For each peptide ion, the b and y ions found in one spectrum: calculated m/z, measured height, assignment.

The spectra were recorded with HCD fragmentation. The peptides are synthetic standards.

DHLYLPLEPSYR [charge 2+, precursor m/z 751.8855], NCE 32
175.1190 4 y1+
253.0931 100 b2+
338.1823 3 y2+
366.1772 78 b3+
425.2143 1 y3+
431.2269 1 y7++
487.7689 1 y8++
491.2556 1 b8++
522.2671 28 y4+
529.2405 34 b4+
569.3006 1 y9++
642.3246 11 b5+
651.3097 2 y5+
694.3721 1 y11++
739.3774 1 b6+
764.3937 2 y6+
852.4614 1 b7+
861.4465 84 y7+
974.5306 25 y8+
981.5040 1 b8+
1137.5939 36 y9+
1250.6780 18 y10+

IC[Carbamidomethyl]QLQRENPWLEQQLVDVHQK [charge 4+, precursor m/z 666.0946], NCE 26
147.1128 16 y1+
274.1220 70 b2+
275.1714 19 y2+
280.1642 4 y7+++
313.6665 3 y5++
363.2007 16 y6++
402.1806 23 b3+
412.2303 21 y3+
419.7427 13 y7++
464.7371 9 b7++
483.7720 9 y8++
511.2987 23 y4+
515.2646 7 b4+
521.7585 42 b8++
540.6229 24 y13+++
547.8013 18 y9++
570.2849 22 b9++
612.3226 18 y10++
626.3256 66 y5+
643.3232 8 b5+
663.3246 45 b10++
668.8646 22 y11++
673.6851 11 y16+++
716.3713 17 y17+++
719.8666 34 b11++
725.3940 100 y6+
754.0659 24 y18+++
761.9042 21 y12++
784.3879 53 b12++
796.7521 73 y19+++
810.4307 42 y13++
838.4781 54 y7+
848.4172 15 b13++
850.0957 36 y20+++
966.5367 16 y8+
1042.5099 28 b8+
1094.5953 7 y9+
1223.6378 8 y10+
1336.7219 4 y11+
1438.7260 3 b11+

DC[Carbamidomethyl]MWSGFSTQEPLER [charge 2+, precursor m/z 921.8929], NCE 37
175.1190 29 y1+
276.0649 100 b2+
304.1616 3 y2+
407.1053 13 b3+
514.2984 57 y4+
643.3409 14 y5+
771.3995 11 y6+
872.4472 15 y7+
959.4792 35 y8+
1106.5476 12 y9+
1163.5691 37 y10+
1250.6012 69 y11+
1436.6804 29 y12+

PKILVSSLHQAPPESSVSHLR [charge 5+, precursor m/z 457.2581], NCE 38
175.1190 44 y1+
213.1346 10 y3++
226.1550 44 b2+
256.6506 15 y4++
276.1994 4 b5++
288.2030 28 y2+
306.1848 9 y5++
339.2391 40 b3+
349.7008 9 y6++
368.5573 12 b10+++
392.2363 6 b11+++
393.2169 12 y7++
425.2619 26 y3+
452.3231 16 b4+
457.7382 8 y8++
488.3029 10 b9++
506.2645 26 y9++
512.2939 100 y4+
551.3915 5 b5+
552.3322 19 b10++
554.7909 23 y10++
587.8508 29 b11++
611.3624 28 y5+
698.3944 28 y6+
785.4265 63 y7+
836.4568 7 b16++
838.5397 11 b8+
914.4690 33 y8+
975.5986 5 b9+
1011.5218 19 y9+

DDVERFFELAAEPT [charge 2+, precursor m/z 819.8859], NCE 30
120.0655 5 y1+
217.1183 100 y2+
231.0612 1 b2+
330.1296 1 b3+
346.1609 2 y3+
417.1980 1 y4+
455.2087 1 b7++
459.1722 1 b4+
488.2351 1 y5+
519.7300 4 b8++
576.2720 6 b9++
601.3192 1 y6+
611.7906 3 b10++
615.2733 2 b5+
647.3091 1 b11++
762.3417 1 b6+
909.4101 2 b7+
1038.4528 10 b8+
1151.5367 6 b9+
1222.5739 7 b10+
1293.6110 9 b11+
1422.6536 32 b12+

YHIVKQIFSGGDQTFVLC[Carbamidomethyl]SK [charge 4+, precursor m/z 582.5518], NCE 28
147.1128 11 y1+
234.1448 10 y2+
301.1295 37 b2+
303.6676 3 y5++
377.2018 4 y6++
394.1755 31 y3+
414.2136 22 b3+
441.7634 3 b7++
507.2596 80 y4+
513.2820 12 b4+
515.2977 3 b8++
525.6036 4 b14+++
587.3244 7 b10++
606.3279 100 y5+
615.8351 4 b11++
673.3486 39 b12++
737.3779 28 b13++
753.3964 54 y6+
779.8821 14 y14++
787.9017 19 b14++
854.4440 17 y7+
861.4359 8 b15++
882.5196 11 b7+
1029.5880 3 b8+
1173.6415 2 b10+

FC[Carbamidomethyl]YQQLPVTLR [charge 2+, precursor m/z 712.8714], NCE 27
175.1190 7 y1+
288.2030 5 y2+
308.1064 54 b2+
389.2507 10 y3+
471.1697 10 b3+
477.7902 1 y8++
488.3191 1 y4+
559.3218 3 y9++
585.3719 100 y5+
599.2283 9 b4+
639.3372 4 y10++
698.4559 39 y6+
727.2868 9 b5+
826.5145 43 y7+
840.3709 14 b6+
954.5731 35 y8+
1036.4921 1 b8+
1117.6365 58 y9+

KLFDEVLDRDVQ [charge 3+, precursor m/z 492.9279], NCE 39
147.0764 67 y1+
242.1863 10 b2+
246.1448 5 y2+
373.1956 2 y6++
389.2547 17 b3+
487.2511 4 y8++
504.2816 22 b4+
517.2729 28 y4+
616.3195 25 b10++
632.2998 86 y5+
633.3243 52 b5+
732.3926 19 b6+
745.3839 100 y6+
844.4523 6 y7+